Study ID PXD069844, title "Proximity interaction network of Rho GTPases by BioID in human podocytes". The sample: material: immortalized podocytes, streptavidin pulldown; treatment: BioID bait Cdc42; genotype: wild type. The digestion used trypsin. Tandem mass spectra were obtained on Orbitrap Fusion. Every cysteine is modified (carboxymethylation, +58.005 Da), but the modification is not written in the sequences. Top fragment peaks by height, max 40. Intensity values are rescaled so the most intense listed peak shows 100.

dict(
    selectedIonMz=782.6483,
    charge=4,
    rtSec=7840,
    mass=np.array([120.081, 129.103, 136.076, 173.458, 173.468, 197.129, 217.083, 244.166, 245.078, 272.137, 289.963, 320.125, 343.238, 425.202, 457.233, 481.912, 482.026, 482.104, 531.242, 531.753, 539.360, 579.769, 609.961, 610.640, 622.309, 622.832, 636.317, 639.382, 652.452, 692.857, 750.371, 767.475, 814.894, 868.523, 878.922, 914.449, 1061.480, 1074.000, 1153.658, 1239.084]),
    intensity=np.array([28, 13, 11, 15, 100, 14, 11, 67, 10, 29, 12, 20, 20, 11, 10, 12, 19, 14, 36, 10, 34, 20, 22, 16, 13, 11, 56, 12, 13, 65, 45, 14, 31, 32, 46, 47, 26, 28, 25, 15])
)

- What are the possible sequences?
  RN[+0.9840]GAAGPHSPDPLLDEQAFGDLTDLPVVPK - highly likely

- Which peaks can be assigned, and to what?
  244.166  y2 +PK
343.238  y3 +V
539.360  y5 +PV
652.452  y6 +L
767.475  y7 +D
868.523  y8 +T
1153.658  y11 +GDL
272.137  b2 +RN[+0.9840]
425.202  b9++
1061.480  b11 +PD
531.242  b11++
579.769  b12++ +P
636.317  b13++ +L
692.857  b14++ +L
750.371  b15++ +D
814.894  b16++ +E
878.922  b17++ +Q
914.449  b18++ +A
609.961  b18+++
1074.000  b21++ +FGD
129.103  y1-H2O
197.129  int(PV)
217.083  int(TD)
245.078  int(DE)
320.125  int(FGD)
120.081  immonium F